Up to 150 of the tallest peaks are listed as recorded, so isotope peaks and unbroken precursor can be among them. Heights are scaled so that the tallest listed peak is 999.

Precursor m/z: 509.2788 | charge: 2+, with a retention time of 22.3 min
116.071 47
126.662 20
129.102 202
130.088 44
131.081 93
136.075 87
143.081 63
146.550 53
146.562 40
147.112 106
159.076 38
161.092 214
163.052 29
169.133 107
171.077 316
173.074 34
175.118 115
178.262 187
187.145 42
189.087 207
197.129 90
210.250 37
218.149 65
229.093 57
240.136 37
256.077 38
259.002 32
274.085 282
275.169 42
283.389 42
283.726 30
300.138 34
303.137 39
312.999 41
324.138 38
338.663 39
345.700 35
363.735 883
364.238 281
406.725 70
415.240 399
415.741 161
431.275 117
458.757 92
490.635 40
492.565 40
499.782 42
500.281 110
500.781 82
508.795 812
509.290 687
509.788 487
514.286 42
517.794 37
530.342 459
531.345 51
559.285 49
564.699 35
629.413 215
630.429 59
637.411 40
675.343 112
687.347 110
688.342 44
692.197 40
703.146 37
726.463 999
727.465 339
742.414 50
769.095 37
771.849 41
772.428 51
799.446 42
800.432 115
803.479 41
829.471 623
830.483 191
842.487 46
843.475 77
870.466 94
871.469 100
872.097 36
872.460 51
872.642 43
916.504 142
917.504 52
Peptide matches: {"TSCPVVQKR": 0.99}
Modifications: none
Formula: C42H76N14O13S
Precursor mass error: -0.6 ppm
Matched intensity: 54%
Cleavages seen: 7 of 8
Protein: Nucleolar protein 11 (NOL11, Q9H8H0)
Protein positions: 576-584
Protein's organism: Homo sapiens
Measured neutral mass: 1016.543 Da
Assigned peaks: [(726.463, "y(6)"), (363.735, "y(6)²⁺"), (829.471, "y(7)"), (530.342, "y(4)"), (415.240, "y(7)²⁺"), (727.465, "y(6) M+1"), (171.077, "b(2)-H2O"), (274.085, "b(3)-H2O"), (364.238, "y(6)²⁺ M+1"), (629.413, "y(5)"), (161.092, "a(2)"), (189.087, "b(2)"), (415.741, "y(7)²⁺ M+1"), (916.504, "y(8)"), (431.275, "y(3)"), (175.118, "y(1)"), (500.281, "prec-H2O²⁺"), (169.133, "internal-PV-CO"), (458.757, "y(8)²⁺"), (197.129, "internal-PV"), (500.781, "prec-H2O²⁺ M+1"), (406.725, "y(7)-NH3²⁺"), (917.504, "y(8) M+1"), (531.345, "y(4) M+1"), (300.138, "internal-CPV")]

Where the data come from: In terms of species, the sample is from Homo sapiens. Sample conditions: clinical group: acute myeloid leukemia; extract: HLA-bound peptides (immunoprecipitation). Protease treatment was omitted before the peptides were measured. The method of fragmentation was HCD.